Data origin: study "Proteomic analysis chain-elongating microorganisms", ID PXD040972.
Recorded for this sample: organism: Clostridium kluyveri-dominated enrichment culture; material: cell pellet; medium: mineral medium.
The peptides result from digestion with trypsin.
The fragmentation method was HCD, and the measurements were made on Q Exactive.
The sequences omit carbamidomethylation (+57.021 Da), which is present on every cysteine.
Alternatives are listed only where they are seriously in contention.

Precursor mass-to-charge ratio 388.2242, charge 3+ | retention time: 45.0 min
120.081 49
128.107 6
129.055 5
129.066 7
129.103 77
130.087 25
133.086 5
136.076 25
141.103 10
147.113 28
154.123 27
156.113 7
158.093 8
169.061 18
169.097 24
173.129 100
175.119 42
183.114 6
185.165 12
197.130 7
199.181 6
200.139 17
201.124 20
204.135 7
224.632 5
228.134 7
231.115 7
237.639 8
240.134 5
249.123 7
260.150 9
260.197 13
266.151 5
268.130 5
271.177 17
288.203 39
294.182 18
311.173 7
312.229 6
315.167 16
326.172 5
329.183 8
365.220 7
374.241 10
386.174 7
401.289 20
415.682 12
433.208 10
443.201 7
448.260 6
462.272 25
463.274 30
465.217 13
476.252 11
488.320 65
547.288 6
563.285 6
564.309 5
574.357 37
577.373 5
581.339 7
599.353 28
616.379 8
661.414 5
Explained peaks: 175.12 (y1+ +R); 288.20 (y2+ +L); 401.29 (y3+ +L); 488.32 (y4+ +S); 616.38 (y5+ +Q); 200.14 (b2+ +AK); 329.18 (b3+ +E); 476.25 (b4+ +F); 547.29 (b5+ +A); 158.09 (y1-NH3+); 271.18 (y2-NH3+); 599.35 (y5-NH3+); 183.11 (b2-NH3+); 311.17 (b3-H2O+); 120.08 (F immonium)
Proposed sequence: AKEFAQSLLR
Est. probability: 0.99
Mods: none | Theoretical neutral mass: 1161.6506 Da | Error: +0.1 ppm | Intensity explained: 31% | Cleavages seen: 8 of 9 | Neutral mass: 1161.651 Da